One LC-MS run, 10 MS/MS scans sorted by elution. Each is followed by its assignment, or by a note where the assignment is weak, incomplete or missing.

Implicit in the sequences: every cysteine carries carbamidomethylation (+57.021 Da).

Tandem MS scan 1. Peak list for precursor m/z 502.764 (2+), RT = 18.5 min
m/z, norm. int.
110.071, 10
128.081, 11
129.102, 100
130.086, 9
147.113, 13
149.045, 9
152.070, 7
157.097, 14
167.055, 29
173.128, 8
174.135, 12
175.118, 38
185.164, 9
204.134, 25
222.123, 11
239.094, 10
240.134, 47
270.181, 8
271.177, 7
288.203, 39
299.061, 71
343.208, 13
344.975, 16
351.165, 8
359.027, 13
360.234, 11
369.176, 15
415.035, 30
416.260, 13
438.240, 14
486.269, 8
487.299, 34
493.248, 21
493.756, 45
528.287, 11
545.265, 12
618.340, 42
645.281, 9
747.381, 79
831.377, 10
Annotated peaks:
175.118 → y1
288.203 → y2
416.260 → y3
487.299 → y4
618.340 → y5
747.381 → y6
438.240 → y7++
271.177 → y2-NH3
240.134 → b2-H2O
369.176 → b3-H2O
493.756 → parent-H2O++
Putative peptide: EKEMAQLR (confident)
PTMs: none | Cleavages seen: 7 of 7 | Organism: Marchantia polymorpha

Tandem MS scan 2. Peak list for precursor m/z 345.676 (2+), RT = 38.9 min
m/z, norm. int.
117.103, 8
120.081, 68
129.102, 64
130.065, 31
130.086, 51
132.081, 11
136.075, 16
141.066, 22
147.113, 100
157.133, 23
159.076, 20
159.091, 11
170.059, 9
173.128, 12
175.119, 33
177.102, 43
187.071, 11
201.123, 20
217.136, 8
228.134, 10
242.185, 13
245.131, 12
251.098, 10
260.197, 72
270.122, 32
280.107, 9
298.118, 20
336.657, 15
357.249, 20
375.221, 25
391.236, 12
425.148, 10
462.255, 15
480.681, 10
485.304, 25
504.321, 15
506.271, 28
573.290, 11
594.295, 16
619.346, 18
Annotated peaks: none made
Putative peptide: no confident match

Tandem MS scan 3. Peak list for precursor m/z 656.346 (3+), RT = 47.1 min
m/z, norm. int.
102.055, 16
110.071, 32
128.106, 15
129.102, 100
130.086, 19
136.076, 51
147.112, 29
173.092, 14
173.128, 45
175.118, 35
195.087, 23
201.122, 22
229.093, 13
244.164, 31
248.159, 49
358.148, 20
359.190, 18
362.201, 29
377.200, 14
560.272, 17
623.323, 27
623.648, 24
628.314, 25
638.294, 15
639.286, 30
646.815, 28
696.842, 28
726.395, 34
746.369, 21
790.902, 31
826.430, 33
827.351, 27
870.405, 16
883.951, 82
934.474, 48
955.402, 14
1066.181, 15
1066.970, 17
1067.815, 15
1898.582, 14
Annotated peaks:
147.112 → y1
248.159 → y2
377.200 → y3
726.395 → y13++
826.430 → y15++
883.951 → y16++
934.474 → y17++
201.122 → b2
696.842 → b13++
746.369 → b14++
129.102 → y1-H2O
130.086 → y1-NH3
359.190 → y3-H2O
173.128 → a2
195.087 → int(GH)
102.055 → Imm-E
110.071 → Imm-H
Putative peptide: VTDAEGHLNRGELVVETK (confident)
PTMs: none | Cleavages seen: 9 of 17

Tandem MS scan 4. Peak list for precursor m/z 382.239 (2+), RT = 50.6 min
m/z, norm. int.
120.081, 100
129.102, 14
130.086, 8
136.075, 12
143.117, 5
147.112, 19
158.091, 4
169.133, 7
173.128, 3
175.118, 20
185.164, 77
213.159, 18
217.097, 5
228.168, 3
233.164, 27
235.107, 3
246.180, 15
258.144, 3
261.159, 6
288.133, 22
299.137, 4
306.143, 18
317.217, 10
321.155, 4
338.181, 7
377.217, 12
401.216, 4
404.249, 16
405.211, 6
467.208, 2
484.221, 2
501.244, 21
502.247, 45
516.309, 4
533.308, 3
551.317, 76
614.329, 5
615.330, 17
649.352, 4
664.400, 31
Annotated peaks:
147.112 → y1
246.180 → y2
317.217 → y3
404.249 → y4
551.317 → y5
664.400 → y6
213.159 → b2
129.102 → y1-H2O
130.086 → y1-NH3
228.168 → y2-H2O
533.308 → y5-H2O
185.164 → a2
217.097 → int(FS-H2O)
233.164 → int(LF-CO)
235.107 → int(FS)
258.144 → int(SAV)
261.159 → int(LF)
288.133 → int(FSA-H2O)
306.143 → int(FSA)
405.211 → int(FSAV)
120.081 → Imm-F
Putative peptide: VLFSAVK (confident)
PTMs: none | Cleavages seen: 6 of 6

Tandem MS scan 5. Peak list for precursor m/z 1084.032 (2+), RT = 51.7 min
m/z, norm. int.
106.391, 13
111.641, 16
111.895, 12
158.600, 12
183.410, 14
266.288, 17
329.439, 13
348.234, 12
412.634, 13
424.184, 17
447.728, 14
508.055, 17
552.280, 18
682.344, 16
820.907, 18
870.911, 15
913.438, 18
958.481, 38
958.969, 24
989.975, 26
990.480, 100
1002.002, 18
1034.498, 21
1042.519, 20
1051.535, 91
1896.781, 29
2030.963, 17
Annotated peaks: none made
Putative peptide: unidentified

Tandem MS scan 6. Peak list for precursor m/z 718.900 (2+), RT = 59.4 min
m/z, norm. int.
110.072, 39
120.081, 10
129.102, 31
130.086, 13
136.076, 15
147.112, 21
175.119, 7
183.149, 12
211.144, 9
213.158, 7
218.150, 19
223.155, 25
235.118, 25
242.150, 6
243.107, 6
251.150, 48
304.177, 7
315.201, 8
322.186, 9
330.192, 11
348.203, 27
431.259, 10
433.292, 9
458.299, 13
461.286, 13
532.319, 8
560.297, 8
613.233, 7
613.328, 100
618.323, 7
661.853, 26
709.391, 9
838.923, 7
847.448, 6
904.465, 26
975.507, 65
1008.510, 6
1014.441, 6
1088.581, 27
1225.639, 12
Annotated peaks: none made
Putative peptide: none found

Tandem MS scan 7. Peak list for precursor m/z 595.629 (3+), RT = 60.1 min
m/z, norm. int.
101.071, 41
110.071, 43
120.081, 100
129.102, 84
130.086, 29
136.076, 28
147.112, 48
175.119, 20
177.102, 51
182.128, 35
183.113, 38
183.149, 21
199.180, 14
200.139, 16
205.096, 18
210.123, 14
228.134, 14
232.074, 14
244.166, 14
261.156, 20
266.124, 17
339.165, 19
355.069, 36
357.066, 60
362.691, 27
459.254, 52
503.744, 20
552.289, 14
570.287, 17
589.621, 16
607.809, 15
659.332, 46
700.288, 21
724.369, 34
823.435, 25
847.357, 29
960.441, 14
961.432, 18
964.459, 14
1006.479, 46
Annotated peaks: none made
Putative peptide: unknown

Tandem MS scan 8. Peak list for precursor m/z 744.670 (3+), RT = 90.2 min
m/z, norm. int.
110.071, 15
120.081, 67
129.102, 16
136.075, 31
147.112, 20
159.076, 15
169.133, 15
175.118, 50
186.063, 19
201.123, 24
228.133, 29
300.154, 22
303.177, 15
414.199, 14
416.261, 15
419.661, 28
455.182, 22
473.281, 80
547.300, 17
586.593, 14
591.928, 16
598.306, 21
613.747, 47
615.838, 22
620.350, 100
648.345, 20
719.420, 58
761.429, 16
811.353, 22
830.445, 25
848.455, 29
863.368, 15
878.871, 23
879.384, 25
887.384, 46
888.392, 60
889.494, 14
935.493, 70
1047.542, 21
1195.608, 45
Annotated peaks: none made
Putative peptide: not identified

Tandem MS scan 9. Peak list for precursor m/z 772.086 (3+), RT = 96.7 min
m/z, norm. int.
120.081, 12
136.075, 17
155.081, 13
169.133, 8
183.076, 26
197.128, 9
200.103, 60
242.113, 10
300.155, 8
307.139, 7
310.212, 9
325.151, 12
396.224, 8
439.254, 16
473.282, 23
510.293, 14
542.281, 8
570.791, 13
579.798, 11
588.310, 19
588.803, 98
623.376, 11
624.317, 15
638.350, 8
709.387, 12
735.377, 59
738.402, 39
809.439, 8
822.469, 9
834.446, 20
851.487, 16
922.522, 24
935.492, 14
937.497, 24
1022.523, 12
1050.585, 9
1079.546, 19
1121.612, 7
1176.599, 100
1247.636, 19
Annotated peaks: none made
Putative peptide: unassigned

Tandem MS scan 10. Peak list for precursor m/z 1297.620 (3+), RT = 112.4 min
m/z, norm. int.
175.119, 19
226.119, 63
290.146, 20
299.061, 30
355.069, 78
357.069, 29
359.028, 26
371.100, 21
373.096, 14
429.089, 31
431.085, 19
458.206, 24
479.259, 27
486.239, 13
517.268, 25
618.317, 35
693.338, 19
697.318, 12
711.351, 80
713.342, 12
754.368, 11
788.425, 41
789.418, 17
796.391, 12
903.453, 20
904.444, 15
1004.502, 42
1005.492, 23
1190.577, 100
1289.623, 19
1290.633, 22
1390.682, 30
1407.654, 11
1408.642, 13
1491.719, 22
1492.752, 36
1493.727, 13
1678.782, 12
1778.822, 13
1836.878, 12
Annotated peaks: none made
Putative peptide: none found
Seems to contain ions of: MTPQPGVPAEEAGAAVAAESSTGTWTTVWTDGLTNLDR (3+), giving y1 175.119, y2 290.146, b4 458.206, y5 618.317, b7 711.351, y7 788.425, y8 903.453, y9 1004.502, y10 1190.577, b15 1407.654

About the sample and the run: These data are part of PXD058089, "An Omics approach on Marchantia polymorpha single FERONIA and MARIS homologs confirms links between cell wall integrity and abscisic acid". Source species: Marchantia polymorpha. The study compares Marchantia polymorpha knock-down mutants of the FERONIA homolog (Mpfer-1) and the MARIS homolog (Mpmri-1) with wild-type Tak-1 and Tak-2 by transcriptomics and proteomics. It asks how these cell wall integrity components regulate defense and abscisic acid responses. The digest was prepared with trypsin. Instrument and fragmentation method: Q Exactive Plus, HCD.